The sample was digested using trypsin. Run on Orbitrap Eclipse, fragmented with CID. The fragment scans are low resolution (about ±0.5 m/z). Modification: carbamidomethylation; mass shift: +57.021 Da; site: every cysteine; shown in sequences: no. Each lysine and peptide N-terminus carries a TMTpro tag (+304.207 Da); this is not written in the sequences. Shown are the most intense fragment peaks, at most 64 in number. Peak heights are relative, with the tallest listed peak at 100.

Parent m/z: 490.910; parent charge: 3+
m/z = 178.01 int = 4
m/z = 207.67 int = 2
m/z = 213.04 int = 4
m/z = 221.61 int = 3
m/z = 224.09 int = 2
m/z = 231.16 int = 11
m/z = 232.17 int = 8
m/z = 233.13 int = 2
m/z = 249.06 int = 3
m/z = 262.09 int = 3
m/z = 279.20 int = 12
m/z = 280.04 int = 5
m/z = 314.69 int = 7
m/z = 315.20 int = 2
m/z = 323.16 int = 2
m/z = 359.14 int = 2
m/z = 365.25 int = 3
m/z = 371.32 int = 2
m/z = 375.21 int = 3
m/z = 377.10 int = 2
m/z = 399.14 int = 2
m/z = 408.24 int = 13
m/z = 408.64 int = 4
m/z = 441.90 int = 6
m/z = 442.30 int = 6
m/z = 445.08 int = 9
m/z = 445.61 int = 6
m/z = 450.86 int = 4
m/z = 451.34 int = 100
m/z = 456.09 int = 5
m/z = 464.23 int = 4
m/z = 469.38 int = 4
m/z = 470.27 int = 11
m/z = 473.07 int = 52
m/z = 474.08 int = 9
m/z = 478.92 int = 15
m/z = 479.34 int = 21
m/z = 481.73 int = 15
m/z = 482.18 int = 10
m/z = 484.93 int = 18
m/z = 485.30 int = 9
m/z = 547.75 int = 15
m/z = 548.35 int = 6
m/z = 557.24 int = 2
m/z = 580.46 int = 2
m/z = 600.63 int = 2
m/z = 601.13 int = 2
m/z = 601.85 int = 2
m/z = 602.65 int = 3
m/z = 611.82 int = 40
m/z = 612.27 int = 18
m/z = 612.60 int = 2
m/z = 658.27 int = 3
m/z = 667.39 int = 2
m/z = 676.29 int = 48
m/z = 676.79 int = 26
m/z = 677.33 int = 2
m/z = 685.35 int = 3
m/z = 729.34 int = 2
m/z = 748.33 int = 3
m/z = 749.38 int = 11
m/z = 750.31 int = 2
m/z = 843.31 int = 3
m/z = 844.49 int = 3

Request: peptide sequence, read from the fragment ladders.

The precursor at m/z 490.910 with charge 3+ has a neutral mass of 1469.708 Da.

y ions: C-terminus first, starting mass water plus a proton (19.018):
y2 249.06: +230.04 = a gap, perhaps D + D, or E + T, or M + V
y3 377.10: +128.04 = Q
y 843.31: +466.21 = a gap that this step does not resolve
The last y ion falls 627.41 short of MH+, which corresponds to a gap, perhaps C(+57.02) + Y, or H + W, after taking off the terminal +304.21

We read the b series from the N-terminus, starting from a proton (1.007):
b1 442.30: +441.29 = H with the terminal +304.21
b2 557.24: +114.94 = D
b4 729.34: +172.10 = a gap, perhaps A + T, or D + G
b5 844.49: +115.15 = D

Between the cleavages of b 557.24 and y 843.31, by the precursor mass: 71.17 = A
Between the cleavages of b 729.34 and y 843.31, by the precursor mass: 100.93 = T
Between the cleavages of b 844.49 and y 377.10, by the precursor mass: 250.13 = a gap, perhaps H + L/I, or S + Y

Result: HDATD[250.13 Da]Q[230.04 Da], incomplete where a mass is shown.

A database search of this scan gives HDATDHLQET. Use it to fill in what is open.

250.13: HL, 250.143 by calculation
230.04: ET, 230.090 by calculation
Whole peptide: calculated 1469.707 Da, measured 1469.708.

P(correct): 99%
Fragment annotation: {"231.16": "y2-H2O", "249.06": "y2", "279.20": "b2^2", "359.14": "y3-H2O", "377.10": "y3", "408.24": "b8^3", "442.30": "b1", "451.34": "b9^3", "482.18": "b6-H2O^2", "484.93": "precursor-H2O^3", "547.75": "b7^2", "557.24": "b2", "611.82": "b8^2", "676.29": "b9^2", "729.34": "b4", "843.31": "y7", "844.49": "b5"}